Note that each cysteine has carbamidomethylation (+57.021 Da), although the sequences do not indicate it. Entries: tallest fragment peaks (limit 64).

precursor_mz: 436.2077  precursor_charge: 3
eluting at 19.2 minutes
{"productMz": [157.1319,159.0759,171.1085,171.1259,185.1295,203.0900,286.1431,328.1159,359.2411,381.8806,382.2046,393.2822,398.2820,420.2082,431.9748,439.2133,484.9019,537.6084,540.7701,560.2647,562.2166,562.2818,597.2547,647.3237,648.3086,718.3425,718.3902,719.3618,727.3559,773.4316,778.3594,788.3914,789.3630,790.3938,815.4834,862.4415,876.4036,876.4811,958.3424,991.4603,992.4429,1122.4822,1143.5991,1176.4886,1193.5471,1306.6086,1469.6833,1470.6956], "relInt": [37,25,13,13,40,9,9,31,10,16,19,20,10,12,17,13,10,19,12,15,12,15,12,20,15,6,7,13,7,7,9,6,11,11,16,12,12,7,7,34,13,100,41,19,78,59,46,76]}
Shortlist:
* IAMDSAASEFHK, probability 99%
Chemical formula: C56H87N15O19S
Precursor mass error: -0.8 ppm
Intensity explained: 43%
Protein match: Enolase (T265_10327, A0A074ZDQ2)
Position in protein: 241-252
Order taken from the database: D4-S5, F10-K12
Marked peaks: 560.2647 is y4, 647.3237 is y5, 718.3425 is y6, 789.3630 is y7, 991.4603 is y9, 1122.4822 is y10, 1193.5471 is y11, 597.2547 is y11^2, 185.1295 is b2, 876.4036 is b9, 1176.4886 is y11-NH3, 157.1319 is a2, 1306.6086 is prec

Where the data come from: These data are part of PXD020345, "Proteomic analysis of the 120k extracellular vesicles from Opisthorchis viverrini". Species: Opisthorchis viverrini. The protease used was trypsin. The experiment used TripleTOF 6600 as its mass spectrometer.